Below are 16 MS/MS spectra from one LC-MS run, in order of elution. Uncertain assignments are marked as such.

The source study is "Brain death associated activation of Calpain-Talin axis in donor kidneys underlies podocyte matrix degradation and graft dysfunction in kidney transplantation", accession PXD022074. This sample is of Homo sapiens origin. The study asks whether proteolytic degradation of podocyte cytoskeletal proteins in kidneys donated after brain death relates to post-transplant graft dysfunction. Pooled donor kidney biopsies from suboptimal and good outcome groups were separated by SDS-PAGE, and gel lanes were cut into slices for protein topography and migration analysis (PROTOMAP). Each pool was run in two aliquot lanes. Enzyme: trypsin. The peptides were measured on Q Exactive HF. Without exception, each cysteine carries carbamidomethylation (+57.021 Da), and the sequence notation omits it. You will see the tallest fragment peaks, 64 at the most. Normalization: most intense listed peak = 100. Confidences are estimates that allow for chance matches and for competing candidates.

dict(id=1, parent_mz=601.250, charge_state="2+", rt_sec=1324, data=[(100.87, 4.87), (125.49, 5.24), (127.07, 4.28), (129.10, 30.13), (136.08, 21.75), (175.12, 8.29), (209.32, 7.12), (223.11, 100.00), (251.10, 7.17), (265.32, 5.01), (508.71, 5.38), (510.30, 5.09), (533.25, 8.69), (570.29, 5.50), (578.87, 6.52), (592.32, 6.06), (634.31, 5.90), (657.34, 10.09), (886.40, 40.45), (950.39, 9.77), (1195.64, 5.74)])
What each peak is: 175.12 [y1 +R]; 533.25 [y5]; 634.31 [y6 +T]; 950.39 [y10]; 251.10 [b2 +SY]; 657.34 [y7-CH4SO]; 886.40 [y10-CH4SO]; 223.11 [a2]; 136.08 [immonium Y]
Best match: SYGGDSTGGM(ox)PR at M+1
Probability correct: 0.50
Other possibilities: SYGGDSTGGMP(ox)R at M+1, probability 0.10; another sequence or form, probability 0.40

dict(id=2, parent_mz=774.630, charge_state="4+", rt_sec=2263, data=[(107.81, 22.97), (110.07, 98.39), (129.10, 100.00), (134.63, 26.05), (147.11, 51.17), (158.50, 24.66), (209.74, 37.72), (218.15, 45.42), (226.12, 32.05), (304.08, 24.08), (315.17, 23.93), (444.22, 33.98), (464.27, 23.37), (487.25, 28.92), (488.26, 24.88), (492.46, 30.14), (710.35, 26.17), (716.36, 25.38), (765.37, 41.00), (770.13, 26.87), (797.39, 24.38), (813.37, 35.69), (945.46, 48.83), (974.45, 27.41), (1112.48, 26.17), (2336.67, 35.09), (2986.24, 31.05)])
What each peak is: 147.11 [y1 +K]; 218.15 [y2 +A]; 487.25 [y5 +PGD]; 716.36 [y8 +TGA]; 813.37 [y24^3+]; 315.17 [b4]; 444.22 [b5 +E]; 129.10 [y1-H2O]; 974.45 [y20-H2O^2+]; 226.12 [b3-H2O]; 110.07 [immonium H]
Best match: ATAAEVLKSQEEAAHTSGQPFHSTGAPGDAK at M+2
Probability correct: 0.55
Other possibilities: another sequence or form, probability 0.45

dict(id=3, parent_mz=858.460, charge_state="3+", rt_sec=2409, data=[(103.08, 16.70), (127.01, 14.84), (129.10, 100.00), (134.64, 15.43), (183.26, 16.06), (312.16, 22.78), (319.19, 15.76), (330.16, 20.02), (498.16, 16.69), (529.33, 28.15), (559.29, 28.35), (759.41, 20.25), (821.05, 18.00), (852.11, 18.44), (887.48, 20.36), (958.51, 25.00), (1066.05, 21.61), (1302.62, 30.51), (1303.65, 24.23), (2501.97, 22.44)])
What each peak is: 559.29 [y4]; 759.41 [y6 +SL]; 887.48 [y7 +Q]; 958.51 [y8 +A]; 1302.62 [y11 +SQE]; 330.16 [b3 +LSE]; 312.16 [b3-H2O]; 852.11 [precursor-H2O^3+]
Best match: LSELKETVELKSQEAQSLQQQR at M+1
Probability correct: 0.85
Other possibilities: another sequence or form, probability 0.15

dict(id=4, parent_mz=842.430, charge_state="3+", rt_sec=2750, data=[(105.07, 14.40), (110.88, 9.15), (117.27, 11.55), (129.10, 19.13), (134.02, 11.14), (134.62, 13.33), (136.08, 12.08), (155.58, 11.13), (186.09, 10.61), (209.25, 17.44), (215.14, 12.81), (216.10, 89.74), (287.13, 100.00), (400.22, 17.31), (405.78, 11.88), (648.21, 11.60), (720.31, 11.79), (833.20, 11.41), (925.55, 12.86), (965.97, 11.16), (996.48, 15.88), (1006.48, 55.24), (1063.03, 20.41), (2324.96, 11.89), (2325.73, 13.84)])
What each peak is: 1006.48 [y20^2+]; 1063.03 [y21^2+ +L]; 216.10 [b2 +SQ]; 287.13 [b3 +A]; 400.22 [b4 +L]; 129.10 [y1-H2O]; 186.09 [internal-GQ]; 136.08 [immonium Y]
Best match: SQALLGQTDGGAAGKDTDSLVQYTK at M+1
Probability correct: 0.60
Other possibilities: another sequence or form, probability 0.40

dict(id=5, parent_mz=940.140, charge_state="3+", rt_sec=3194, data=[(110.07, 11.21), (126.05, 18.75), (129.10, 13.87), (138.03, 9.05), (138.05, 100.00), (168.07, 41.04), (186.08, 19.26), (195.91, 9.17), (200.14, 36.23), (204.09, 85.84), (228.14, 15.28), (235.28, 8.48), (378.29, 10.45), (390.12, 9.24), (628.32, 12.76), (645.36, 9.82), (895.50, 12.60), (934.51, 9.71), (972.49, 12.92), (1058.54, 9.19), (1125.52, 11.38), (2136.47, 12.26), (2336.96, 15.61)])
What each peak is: 645.36 [y6]; 895.50 [y8 +HL]; 228.14 [b2 +NL]; 628.32 [b6]; 972.49 [b9 +KES]; 129.10 [y1-H2O]; 200.14 [a2]; 110.07 [immonium H]
Best match: NLTEGLKESPVCTSGWYHLAEAQVK at M+1
Probability correct: 0.60
Other possibilities: another sequence or form, probability 0.40

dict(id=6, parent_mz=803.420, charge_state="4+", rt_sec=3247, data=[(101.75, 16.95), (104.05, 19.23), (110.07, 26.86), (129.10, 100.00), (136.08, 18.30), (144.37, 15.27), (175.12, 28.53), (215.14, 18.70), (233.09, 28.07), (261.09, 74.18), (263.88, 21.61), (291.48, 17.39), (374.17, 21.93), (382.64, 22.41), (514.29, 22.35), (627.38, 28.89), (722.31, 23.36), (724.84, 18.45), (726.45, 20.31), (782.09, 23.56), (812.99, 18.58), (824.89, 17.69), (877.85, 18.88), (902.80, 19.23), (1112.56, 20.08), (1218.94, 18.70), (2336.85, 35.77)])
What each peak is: 175.12 [y1 +R]; 514.29 [y4 +IPE]; 627.38 [y5 +L]; 726.45 [y6 +V]; 782.09 [y20^3+]; 902.80 [y23^3+ +PQH]; 261.09 [b2 +ME]; 374.17 [b3 +L]; 233.09 [a2]; 104.05 [immonium M]; 110.07 [immonium H]; 136.08 [immonium Y]
Best match: MELEPQHYDVDINKELSTPDKVLIPER at M+2
Probability correct: 0.80
Other possibilities: MELEPQHYDVDIN(deam)KELSTPDKVLIPER at M+1, probability 0.05; another sequence or form, probability 0.15

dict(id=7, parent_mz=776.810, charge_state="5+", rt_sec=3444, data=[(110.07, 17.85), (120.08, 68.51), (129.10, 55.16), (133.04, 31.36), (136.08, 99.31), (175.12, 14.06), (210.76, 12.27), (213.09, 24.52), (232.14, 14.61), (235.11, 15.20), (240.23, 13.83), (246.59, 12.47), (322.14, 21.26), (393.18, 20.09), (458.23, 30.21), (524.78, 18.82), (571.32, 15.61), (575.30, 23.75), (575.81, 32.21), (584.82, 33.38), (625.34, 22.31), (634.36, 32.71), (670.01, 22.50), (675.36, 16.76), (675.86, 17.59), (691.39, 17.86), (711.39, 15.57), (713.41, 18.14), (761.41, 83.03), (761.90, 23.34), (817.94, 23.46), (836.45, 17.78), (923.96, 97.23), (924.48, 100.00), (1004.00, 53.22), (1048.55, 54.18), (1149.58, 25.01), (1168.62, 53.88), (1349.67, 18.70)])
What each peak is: 175.12 [y1 +R]; 232.14 [y2 +G]; 458.23 [y4 +PE]; 1048.55 [y9]; 524.78 [y9^2+]; 1149.58 [y10 +T]; 575.30 [y10^2+]; 675.36 [y12^2+ +TV]; 761.41 [y14^2+ +TA]; 817.94 [y15^2+ +I]; 1004.00 [y18^2+ +CPD]; 1168.62 [b12]; 584.82 [b12^2+]; 634.36 [b13^2+ +V]; 575.81 [b12-H2O^2+]; 129.10 [a2]; 213.09 [internal-PD]; 235.11 [internal-AY]; 322.14 [internal-SAY]; 393.18 [internal-SAYA]; 110.07 [immonium H]; 133.04 [immonium C(cam)]; 136.08 [immonium Y]
Best match: VGTETVRAPGSLVISAYAVCPDITATVTPDLKHPEGR at M+2
Probability correct: 0.90

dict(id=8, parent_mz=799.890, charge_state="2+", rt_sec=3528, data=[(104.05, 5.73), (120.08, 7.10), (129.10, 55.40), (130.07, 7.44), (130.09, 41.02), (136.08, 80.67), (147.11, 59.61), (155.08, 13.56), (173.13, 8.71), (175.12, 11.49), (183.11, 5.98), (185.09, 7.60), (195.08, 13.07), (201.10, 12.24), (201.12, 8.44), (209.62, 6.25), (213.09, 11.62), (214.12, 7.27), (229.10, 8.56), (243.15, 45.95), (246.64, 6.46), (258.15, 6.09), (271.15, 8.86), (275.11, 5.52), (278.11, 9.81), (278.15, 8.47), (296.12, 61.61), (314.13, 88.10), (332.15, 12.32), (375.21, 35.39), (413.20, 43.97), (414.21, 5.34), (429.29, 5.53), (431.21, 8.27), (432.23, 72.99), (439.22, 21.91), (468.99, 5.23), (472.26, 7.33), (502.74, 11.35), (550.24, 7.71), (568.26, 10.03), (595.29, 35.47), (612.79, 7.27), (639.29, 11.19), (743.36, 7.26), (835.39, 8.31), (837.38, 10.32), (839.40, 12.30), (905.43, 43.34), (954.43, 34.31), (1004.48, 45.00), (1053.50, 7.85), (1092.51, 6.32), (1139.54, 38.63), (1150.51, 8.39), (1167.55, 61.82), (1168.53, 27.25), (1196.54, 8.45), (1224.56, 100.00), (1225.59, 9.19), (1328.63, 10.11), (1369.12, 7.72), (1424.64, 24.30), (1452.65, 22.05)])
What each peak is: 147.11 [y1 +K]; 278.15 [y2 +M]; 375.21 [y3 +P]; 432.23 [y4 +G]; 595.29 [y5 +Y]; 1328.63 [y11]; 271.15 [b2 +(+26)-LM]; 905.43 [b7]; 1004.48 [b8 +V]; 502.74 [b8^2+]; 1167.55 [b9 +Y]; 1224.56 [b10 +G]; 612.79 [b10^2+]; 1452.65 [b12 +PM]; 129.10 [y1-H2O]; 130.09 [y1-NH3]; 1150.51 [b9-NH3]; 243.15 [a2]; 1139.54 [a9]; 155.08 [internal-GP]; 201.10 [internal-PM-CO]; 229.10 [internal-PM]; 550.24 [internal-MFDR]; 104.05 [immonium M]; 120.08 [immonium F]; 136.08 [immonium Y]
Best match: (+26)-LMFDRSEVYGPMK
Probability correct: 0.85
Other possibilities: another sequence or form, probability 0.15

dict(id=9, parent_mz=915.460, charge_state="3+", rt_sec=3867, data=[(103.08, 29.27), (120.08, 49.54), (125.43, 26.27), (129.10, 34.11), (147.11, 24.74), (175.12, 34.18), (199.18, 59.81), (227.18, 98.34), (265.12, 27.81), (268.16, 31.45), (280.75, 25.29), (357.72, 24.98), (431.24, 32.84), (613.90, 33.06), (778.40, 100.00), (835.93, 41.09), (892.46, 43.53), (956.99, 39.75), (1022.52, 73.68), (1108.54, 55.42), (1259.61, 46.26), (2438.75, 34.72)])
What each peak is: 175.12 [y1 +R]; 431.24 [y3 +QQ]; 778.40 [y14^2+]; 835.93 [y15^2+ +D]; 892.46 [y16^2+ +L]; 956.99 [y17^2+ +E]; 1022.52 [y18^2+ +M]; 1108.54 [y20^2+ +GD]; 227.18 [b2 +IL]; 265.12 [y4-NH3^2+]; 199.18 [a2]
Best match: ILATEGDMELDEAGDVIGVLRDQQR at M+1
Probability correct: 0.90

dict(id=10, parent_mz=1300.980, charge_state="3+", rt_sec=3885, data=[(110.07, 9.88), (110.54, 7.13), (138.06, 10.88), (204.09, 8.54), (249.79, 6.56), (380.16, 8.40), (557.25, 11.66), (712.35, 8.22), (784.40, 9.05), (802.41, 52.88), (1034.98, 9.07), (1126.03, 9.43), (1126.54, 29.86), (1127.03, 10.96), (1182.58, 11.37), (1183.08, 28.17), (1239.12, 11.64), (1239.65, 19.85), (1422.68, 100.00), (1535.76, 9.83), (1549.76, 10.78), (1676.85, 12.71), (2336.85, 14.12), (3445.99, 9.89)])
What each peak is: 1422.68 [y13]; 1535.76 [y14 +L]; 802.41 [b7]; 1126.03 [b20^2+]; 1182.58 [b21^2+ +L]; 1239.12 [b22^2+ +L]; 380.16 [b4-H2O]; 784.40 [b7-H2O]; 110.07 [immonium H]; 1126.54 [b20^2+ 13C]; 1183.08 [b21^2+ 13C]
Best match: GPDQYKIPAICDMPTELHIALLPPSQNSNTLYSSK at M+2
Probability correct: 0.60
Other possibilities: another sequence or form, probability 0.40

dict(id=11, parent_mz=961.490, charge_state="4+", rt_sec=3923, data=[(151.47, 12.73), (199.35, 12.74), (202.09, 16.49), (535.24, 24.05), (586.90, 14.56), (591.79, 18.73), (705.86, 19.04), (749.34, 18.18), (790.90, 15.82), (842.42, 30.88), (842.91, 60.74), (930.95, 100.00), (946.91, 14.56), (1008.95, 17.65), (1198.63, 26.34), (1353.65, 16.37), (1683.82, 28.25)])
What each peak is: 1683.82 [y14]; 842.42 [y14^2+]; 705.86 [b13^2+]; 790.90 [b15^2+ +LG]; 1353.65 [y11-NH3]; 535.24 [b10-H2O^2+]; 591.79 [b11-H2O^2+]
Best match: SHQDNHPLASLPLLGYSLTIPSESENIQKDYVFK at M+2
Probability correct: 0.45
Other possibilities: SHQDNHPLASLPLLGYSLTIPSESEN(deam)IQKDYVFK at M+1, probability 0.05; another sequence or form, probability 0.50

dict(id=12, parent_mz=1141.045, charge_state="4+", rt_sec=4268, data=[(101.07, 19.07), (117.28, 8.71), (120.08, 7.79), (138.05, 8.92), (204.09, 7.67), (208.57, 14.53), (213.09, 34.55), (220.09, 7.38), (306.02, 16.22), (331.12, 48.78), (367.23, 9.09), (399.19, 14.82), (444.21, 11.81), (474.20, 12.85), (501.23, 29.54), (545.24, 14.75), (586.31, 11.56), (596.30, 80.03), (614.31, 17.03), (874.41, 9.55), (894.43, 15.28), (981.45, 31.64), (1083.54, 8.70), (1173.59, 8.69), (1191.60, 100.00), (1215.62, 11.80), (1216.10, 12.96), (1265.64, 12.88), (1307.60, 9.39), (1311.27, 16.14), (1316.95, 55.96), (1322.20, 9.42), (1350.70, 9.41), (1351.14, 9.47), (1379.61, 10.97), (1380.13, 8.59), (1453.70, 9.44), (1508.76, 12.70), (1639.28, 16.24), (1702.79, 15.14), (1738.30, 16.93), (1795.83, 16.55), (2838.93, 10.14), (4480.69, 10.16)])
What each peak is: 894.43 [y8]; 981.45 [y9 +S]; 1191.60 [y11 +PL]; 596.30 [y11^2+]; 1453.70 [y13 +FD]; 1083.54 [y19^2+]; 1215.62 [y21^2+ +TY]; 331.12 [b3 +SDQ]; 444.21 [b4 +I]; 501.23 [b5 +G]; 614.31 [b6 +L]; 1173.59 [y11-H2O]; 586.31 [a6]; 213.09 [internal-PD]; 474.20 [internal-PDFN]; 545.24 [internal-PDFNA]; 101.07 [immonium Q]; 120.08 [immonium F]
Best match: SDQIGLPDFNAGAM(ox)ENWGLVTYRENSLLFDPLSSSSSNKER
Probability correct: 0.90

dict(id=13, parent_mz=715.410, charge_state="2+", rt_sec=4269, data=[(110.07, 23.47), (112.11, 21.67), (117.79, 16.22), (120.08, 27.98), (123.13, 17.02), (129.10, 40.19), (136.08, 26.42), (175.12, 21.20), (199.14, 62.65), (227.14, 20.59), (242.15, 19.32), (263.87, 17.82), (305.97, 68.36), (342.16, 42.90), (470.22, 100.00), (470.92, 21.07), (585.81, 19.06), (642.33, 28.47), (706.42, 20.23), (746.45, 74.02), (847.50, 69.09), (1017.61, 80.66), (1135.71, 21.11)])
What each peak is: 175.12 [y1 +R]; 746.45 [y6]; 847.50 [y7 +T]; 1017.61 [y9 +GI]; 227.14 [b2 +(+26)-LS]; 342.16 [b3 +D]; 470.22 [b5 +AG]; 112.11 [a1]; 199.14 [a2]; 242.15 [internal-AGI]; 120.08 [immonium F]
Best match: (+26)-LSDAGITPLFLTR
Probability correct: 0.90

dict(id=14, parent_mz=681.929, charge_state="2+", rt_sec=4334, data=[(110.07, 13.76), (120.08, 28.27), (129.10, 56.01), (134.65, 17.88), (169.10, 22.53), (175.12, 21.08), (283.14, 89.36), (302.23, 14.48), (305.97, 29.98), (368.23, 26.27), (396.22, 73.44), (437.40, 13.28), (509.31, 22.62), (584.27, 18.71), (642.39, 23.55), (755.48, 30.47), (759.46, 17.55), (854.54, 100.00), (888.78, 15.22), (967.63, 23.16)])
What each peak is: 175.12 [y1 +R]; 642.39 [y6]; 755.48 [y7 +L]; 854.54 [y8 +V]; 967.63 [y9 +I]; 169.10 [b2 +(+26)-AA]; 283.14 [b3 +N]; 396.22 [b4 +L]; 509.31 [b5 +I]; 368.23 [a4]
Best match: (+26)-AANLIVLSLPVAR
Probability correct: 0.85
Other possibilities: another sequence or form, probability 0.15

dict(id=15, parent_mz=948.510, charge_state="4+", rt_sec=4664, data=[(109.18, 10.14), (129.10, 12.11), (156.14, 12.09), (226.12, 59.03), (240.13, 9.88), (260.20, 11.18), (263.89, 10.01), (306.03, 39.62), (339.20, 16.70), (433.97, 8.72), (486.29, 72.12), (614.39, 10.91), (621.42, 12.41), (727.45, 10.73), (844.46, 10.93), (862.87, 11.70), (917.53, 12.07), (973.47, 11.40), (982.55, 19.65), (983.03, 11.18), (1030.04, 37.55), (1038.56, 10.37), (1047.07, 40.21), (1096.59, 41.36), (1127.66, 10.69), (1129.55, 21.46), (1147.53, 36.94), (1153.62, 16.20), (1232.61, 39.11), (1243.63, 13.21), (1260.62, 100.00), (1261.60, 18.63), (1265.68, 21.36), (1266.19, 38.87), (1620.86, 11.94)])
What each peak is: 260.20 [y2 +LK]; 486.29 [y4 +PE]; 614.39 [y5 +K]; 1127.66 [y10]; 982.55 [y17^2+]; 1047.07 [y18^2+ +E]; 1096.59 [y19^2+ +V]; 973.47 [b9]; 1147.53 [b11 +SS]; 1260.62 [b12 +L]; 129.10 [y1-H2O]; 1038.56 [y18-NH3^2+]; 240.13 [b3-H2O]; 226.12 [internal-PQ]; 339.20 [internal-LPQ]
Best match: GSIMLDREASSLPQLVEMIVDHQIETGLLKPELK at M+1
Probability correct: 0.65
Other possibilities: GSIMLDREASSLPQ(deam)LVEMIVDHQIETGLLKPELK, probability 0.25

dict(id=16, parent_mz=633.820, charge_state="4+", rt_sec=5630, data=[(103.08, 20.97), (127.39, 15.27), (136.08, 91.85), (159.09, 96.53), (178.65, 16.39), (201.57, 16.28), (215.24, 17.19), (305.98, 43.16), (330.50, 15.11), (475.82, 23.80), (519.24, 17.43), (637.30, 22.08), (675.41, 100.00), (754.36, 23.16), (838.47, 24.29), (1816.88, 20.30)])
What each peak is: 675.41 [y6]; 838.47 [y7 +Y]; 637.30 [b11^2+]; 754.36 [b13^2+ +FS]; 136.08 [immonium Y]; 159.09 [immonium W]
Best match: EDGKHHEVNVQFSWYGTTIKR at M+1
Probability correct: 0.60
Other possibilities: another sequence or form, probability 0.40